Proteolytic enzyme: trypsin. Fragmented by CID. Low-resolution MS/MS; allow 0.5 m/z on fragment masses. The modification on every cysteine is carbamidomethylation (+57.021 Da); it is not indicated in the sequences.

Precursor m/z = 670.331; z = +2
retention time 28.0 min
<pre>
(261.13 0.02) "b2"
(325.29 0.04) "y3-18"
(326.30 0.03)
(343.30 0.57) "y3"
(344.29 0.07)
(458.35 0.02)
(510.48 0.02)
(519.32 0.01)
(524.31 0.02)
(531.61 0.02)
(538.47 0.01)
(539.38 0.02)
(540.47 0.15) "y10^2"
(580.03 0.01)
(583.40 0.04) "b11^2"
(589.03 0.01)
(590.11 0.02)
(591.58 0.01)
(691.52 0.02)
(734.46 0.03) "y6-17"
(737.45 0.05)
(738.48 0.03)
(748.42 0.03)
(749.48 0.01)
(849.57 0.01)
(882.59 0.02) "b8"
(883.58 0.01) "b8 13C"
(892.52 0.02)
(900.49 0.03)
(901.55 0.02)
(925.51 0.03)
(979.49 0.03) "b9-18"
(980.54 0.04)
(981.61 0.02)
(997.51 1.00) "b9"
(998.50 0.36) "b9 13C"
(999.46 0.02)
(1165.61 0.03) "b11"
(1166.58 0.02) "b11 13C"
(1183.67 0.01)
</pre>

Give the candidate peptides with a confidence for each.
{"MEVASAHRDPAR": "99%"}

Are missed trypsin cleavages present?
1, after R8.